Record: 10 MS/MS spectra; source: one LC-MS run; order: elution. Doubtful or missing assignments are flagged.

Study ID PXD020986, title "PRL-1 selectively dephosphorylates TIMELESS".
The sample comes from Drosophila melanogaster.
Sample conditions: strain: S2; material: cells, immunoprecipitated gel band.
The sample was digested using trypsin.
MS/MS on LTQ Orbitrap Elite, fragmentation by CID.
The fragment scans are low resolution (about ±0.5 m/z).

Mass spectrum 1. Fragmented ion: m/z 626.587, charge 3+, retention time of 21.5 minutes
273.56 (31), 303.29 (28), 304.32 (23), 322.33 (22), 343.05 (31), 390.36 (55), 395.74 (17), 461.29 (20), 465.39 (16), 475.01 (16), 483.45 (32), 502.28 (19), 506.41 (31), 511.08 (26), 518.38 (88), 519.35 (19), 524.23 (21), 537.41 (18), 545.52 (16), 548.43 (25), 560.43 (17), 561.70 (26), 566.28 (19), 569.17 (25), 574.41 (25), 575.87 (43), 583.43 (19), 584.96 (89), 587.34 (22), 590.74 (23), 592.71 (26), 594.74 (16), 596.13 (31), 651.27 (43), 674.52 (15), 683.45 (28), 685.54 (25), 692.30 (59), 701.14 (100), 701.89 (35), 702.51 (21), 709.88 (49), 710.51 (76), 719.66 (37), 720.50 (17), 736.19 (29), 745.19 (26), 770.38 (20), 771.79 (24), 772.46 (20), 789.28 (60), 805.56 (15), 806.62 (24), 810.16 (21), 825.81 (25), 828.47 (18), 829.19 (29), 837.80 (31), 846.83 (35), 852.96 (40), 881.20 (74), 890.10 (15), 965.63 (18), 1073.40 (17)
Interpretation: VSDSAYSN[Deamidated]SC[Carbamidomethyl]SNSQSQR
ID confidence: 90%
Peak labels:
303.29 y2
390.36 y3
518.38 y4
519.35 y4 M+1
584.96 y10 2+
587.34 y5-H2O
702.51 y6-NH3
709.88 y12 2+
719.66 y6
720.50 y6 M+1
745.19 b14 2+ or y13 2+
789.28 y14 2+
806.62 y7
890.10 y16 2+

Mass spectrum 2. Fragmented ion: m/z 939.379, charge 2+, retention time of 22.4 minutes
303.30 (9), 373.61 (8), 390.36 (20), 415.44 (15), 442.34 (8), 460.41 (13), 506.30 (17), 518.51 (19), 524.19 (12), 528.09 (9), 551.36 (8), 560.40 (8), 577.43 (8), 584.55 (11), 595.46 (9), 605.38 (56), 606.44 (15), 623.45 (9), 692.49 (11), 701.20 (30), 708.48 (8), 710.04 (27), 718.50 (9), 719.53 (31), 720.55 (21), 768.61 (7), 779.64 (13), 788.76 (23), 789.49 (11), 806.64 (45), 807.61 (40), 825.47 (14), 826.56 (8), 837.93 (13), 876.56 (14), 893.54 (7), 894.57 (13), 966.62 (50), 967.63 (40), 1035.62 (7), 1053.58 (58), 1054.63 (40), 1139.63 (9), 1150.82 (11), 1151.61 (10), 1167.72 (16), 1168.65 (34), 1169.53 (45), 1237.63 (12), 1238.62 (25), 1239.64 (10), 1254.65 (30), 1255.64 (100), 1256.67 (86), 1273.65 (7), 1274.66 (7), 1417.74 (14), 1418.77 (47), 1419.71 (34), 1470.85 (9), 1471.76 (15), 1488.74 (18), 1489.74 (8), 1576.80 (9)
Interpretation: VSDSAYSN[Deamidated]SC[Carbamidomethyl]SNSQSQR
ID confidence: 80%
Alternatives: VSDSAYSNSC[Carbamidomethyl]SN[Deamidated]SQSQR (confidence 20%)
Peak labels for the leading candidate:
303.30 y2
390.36 y3
442.34 b5-H2O
460.41 b5
518.51 y4
595.46 a6
605.38 y5 or b6-H2O
623.45 b6
692.49 b7-H2O
710.04 y12 2+
719.53 y6
806.64 y7
825.47 b8
826.56 b8 M+1
894.57 b9-H2O
966.62 y8
1035.62 y9-H2O
1053.58 y9
1054.63 y9 M+1
1168.65 y10
1237.63 y11-H2O
1238.62 y11-NH3
1239.64 y11-NH3 M+1
1255.64 y11
1256.67 y11 M+1
1273.65 b12
1274.66 b12 M+1
1418.77 y12
1419.71 y12 M+1
1471.76 y13-H2O or b14-NH3
1488.74 b14
1576.80 y14

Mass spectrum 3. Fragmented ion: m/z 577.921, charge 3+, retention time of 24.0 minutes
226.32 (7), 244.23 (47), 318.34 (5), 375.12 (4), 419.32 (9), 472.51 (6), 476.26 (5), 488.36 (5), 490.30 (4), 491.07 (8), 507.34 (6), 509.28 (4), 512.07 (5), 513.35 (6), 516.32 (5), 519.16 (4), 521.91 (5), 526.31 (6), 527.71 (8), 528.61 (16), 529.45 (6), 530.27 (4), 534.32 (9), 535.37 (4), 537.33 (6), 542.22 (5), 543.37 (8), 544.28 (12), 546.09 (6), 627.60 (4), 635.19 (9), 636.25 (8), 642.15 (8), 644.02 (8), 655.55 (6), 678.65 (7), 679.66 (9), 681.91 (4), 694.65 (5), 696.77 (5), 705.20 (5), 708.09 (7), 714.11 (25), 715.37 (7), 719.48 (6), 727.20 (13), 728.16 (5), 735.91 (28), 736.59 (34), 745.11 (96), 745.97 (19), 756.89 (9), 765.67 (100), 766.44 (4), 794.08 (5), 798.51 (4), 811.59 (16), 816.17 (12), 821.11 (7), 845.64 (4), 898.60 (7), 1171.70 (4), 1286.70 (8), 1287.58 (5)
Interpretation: TTDGSESPPDT[Formyl]EKDPK
ID confidence: 60%
Alternatives: TTDGS[Formyl]ESPPDTEKDPK (confidence 10%); TTDGSES[Formyl]PPDTEKDPK (confidence 5%); TTDGSESPPDTEK[Formyl]DPK (confidence 5%); something else (confidence 20%)
Peak labels for the leading candidate:
244.23 y2
375.12 b4
527.71 y9 2+
544.28 y15 3+
679.66 y12 2+
708.09 y13 2+
735.91 b14-H2O 2+
745.11 b14 2+ or y6
765.67 y14 2+
816.17 y15 2+

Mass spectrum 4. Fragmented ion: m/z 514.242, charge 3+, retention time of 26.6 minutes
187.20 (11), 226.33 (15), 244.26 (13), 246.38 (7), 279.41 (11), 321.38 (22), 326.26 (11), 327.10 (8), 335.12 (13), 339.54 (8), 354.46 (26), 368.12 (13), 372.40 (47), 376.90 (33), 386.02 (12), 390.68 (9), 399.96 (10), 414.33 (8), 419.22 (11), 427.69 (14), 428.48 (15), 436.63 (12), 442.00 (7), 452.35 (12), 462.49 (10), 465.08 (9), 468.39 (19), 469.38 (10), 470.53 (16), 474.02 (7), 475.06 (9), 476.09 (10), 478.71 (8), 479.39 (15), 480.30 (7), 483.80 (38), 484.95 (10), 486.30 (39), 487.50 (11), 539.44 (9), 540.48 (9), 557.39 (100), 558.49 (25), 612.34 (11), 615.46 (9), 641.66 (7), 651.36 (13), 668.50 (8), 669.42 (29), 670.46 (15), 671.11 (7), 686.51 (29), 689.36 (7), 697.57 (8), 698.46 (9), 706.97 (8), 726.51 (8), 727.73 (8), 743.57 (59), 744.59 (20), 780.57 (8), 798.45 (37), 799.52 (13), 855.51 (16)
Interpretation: no confident match

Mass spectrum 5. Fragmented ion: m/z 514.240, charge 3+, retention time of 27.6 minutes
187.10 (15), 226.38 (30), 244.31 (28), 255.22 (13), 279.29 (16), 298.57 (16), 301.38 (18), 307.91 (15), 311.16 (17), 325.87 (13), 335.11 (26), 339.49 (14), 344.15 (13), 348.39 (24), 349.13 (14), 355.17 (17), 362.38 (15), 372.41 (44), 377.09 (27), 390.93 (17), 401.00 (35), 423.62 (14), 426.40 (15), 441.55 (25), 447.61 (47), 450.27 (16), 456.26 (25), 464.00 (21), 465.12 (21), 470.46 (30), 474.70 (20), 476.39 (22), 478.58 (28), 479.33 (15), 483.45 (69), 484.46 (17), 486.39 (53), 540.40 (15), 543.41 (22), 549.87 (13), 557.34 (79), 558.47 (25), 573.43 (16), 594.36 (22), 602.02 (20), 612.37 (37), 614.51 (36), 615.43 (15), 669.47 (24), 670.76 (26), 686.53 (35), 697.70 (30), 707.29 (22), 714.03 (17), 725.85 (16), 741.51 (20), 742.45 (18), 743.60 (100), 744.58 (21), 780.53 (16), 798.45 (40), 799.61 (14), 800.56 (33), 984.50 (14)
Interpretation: GGSHSWE[Carbamidomethyl]GEANKPK
ID confidence: 35%
Alternatives: GGSHSWEGE[Carbamidomethyl]ANKPK (confidence 30%); something else (confidence 35%)
Peak labels for the leading candidate:
244.31 y2
279.29 y5 2+
372.41 y3
426.40 b5
447.61 y11 3+
486.39 y4
540.40 y5-NH3
557.34 y5
594.36 b6-H2O
602.02 y10 2+
612.37 b6
669.47 y6-NH3
670.76 y11 2+
686.53 y6
714.03 y12 2+
743.60 y7
744.58 y7 M+1
798.45 b7
799.61 b7 M+1
984.50 b9

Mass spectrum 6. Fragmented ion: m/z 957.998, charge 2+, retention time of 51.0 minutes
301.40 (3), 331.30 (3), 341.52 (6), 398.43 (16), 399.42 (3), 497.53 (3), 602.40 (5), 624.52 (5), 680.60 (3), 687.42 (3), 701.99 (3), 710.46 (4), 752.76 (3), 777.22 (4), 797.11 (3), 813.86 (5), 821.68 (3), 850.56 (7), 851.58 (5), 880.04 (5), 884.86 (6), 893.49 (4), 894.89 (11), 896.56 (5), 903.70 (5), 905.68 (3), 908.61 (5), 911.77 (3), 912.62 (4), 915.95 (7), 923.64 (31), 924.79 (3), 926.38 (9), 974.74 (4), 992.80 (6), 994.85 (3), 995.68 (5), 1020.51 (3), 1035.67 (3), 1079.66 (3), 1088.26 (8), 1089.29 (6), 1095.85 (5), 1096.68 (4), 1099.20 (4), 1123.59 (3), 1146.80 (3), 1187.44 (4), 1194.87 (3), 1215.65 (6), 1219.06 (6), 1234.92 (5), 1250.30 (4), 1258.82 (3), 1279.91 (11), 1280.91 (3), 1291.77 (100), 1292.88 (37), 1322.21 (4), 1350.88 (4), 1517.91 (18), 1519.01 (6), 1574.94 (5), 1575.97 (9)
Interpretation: FFNSKPVTAPAELDPPK[Carbamidomethyl]
ID confidence: 35%
Alternatives: FFNSKPVTAPAELD[Carbamidomethyl]PPK (confidence 15%); FFNSKPVTAPAE[Carbamidomethyl]LDPPK (confidence 5%); something else (confidence 45%)
Peak labels for the leading candidate:
301.40 y2
398.43 y3
399.42 y3 M+1
624.52 b5
903.70 b8-H2O
905.68 y8-H2O
923.64 y8
924.79 y8 M+1
974.74 b9-H2O
992.80 b9
994.85 y9
1095.85 y10
1096.68 y10 M+1
1194.87 y11
1291.77 y12
1292.88 y12 M+1
1517.91 b14
1519.01 b14 M+1

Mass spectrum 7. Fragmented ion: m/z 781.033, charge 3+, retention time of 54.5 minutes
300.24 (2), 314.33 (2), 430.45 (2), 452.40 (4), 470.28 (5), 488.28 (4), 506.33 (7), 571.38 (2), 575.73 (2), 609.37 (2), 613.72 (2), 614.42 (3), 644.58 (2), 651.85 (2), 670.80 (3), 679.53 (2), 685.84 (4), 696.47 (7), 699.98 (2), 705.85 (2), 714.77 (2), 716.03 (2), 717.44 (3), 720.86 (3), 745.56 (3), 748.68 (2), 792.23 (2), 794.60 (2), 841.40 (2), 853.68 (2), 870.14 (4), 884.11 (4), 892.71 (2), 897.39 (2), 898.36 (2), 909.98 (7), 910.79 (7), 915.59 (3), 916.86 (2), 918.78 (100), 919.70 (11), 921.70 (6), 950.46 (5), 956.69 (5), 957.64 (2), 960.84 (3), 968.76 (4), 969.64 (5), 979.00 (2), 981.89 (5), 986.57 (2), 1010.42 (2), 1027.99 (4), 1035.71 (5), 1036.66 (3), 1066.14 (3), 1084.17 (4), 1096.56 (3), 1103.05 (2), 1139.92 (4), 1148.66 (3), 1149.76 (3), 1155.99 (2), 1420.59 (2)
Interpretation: SSTETPPSYN[Deamidated]QLNYNENLLR
ID confidence: 45%
Alternatives: SSTETPPSYNQLN[Deamidated]YNENLLR (confidence 30%); SSTETPPSYNQ[Deamidated]LNYNENLLR (confidence 20%)
Peak labels for the leading candidate:
488.28 b5-H2O
506.33 b5
696.47 y11 2+
870.14 y14 2+
918.78 y15 2+
921.70 y7
950.46 b9
1035.71 y8
1036.66 y8 M+1
1148.66 y9

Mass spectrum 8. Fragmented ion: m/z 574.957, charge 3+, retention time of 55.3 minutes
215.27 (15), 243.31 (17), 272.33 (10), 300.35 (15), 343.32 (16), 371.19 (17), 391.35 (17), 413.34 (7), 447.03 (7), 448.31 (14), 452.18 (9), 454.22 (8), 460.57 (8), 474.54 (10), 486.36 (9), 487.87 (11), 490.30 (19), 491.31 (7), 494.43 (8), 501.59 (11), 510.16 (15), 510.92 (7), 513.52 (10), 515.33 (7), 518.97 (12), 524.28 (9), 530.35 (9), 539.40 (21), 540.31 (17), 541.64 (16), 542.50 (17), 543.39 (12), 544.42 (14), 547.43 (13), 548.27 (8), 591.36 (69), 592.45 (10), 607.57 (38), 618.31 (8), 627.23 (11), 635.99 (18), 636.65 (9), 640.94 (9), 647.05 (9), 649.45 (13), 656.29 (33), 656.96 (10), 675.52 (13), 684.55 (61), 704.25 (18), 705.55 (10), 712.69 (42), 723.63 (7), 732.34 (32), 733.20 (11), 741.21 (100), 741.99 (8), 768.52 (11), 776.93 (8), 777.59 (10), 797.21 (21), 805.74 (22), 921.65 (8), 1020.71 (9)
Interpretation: LELPH[Carbamidomethyl]ENELTVSER
ID confidence: 40%
Alternatives: LELPHE[Carbamidomethyl]NELTVSER (confidence 10%); [Carbamidomethyl]-LELPHENELTVSER (confidence 10%); LELPHENE[Carbamidomethyl]LTVSER (confidence 10%); something else (confidence 30%)
Peak labels for the leading candidate:
215.27 a2
243.31 b2
391.35 y3
474.54 y8 2+
490.30 y4
491.31 y4 M+1
591.36 y5
592.45 y5 M+1
635.99 y10 2+
684.55 y11 2+
704.25 y6
741.21 y12 2+
805.74 y13 2+

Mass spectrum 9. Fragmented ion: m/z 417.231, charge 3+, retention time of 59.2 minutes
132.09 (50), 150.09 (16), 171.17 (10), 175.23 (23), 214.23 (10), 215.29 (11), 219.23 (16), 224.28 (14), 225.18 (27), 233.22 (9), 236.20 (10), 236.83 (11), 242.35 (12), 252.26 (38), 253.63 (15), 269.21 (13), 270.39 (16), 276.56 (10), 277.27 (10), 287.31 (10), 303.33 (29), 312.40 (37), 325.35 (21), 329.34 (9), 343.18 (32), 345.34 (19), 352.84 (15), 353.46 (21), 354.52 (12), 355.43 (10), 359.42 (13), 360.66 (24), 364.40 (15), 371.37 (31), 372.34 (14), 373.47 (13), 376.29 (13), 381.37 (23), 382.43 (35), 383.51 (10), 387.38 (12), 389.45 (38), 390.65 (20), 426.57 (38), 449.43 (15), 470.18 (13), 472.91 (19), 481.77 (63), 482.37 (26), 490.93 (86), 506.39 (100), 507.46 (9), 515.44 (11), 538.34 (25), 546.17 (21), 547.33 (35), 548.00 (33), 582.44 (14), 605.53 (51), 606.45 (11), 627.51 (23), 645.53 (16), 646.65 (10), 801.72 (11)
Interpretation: [Formyl]-KLEFVVGHHR
ID confidence: 65%
Alternatives: K[Formyl]LEFVVGHHR (confidence 25%)
Peak labels for the leading candidate:
175.23 y1
242.35 a2
252.26 b2-H2O
270.39 b2
303.33 y5 2+
312.40 y2
352.84 y6 2+
371.37 a3
381.37 b3-H2O
426.57 y7 2+
449.43 y3
470.18 b8 2+
490.93 y8 2+
506.39 y4
507.46 y4 M+1
547.33 y9 2+
605.53 y5
606.45 y5 M+1
645.53 b5

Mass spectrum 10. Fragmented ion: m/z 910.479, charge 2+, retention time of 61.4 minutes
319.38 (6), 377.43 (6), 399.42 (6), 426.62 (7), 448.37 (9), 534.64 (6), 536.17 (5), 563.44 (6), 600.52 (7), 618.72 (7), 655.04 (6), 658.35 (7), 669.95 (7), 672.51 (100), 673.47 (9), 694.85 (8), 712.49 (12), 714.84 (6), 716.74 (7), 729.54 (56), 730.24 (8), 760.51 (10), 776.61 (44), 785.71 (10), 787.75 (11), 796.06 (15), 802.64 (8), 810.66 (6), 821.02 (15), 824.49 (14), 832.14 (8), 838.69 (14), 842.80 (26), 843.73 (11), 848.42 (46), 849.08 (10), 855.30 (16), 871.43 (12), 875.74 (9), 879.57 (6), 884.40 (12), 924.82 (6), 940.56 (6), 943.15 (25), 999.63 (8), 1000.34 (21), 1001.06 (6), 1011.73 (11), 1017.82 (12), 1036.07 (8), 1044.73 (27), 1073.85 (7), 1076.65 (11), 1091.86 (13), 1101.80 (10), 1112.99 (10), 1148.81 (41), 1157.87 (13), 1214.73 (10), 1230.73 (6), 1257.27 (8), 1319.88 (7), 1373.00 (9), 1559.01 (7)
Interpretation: [Carbamidomethyl]-ATFASQITTGIPIAESR
ID confidence: 75%
Alternatives: something else (confidence 25%)
Peak labels:
377.43 b3
448.37 b4
672.51 y6
673.47 y6 M+1
776.61 b7
785.71 y7
796.06 y15 2+
842.80 y8
843.73 y8 M+1
1044.73 y10
1148.81 b11
1157.87 y11
1373.00 y13
1559.01 b15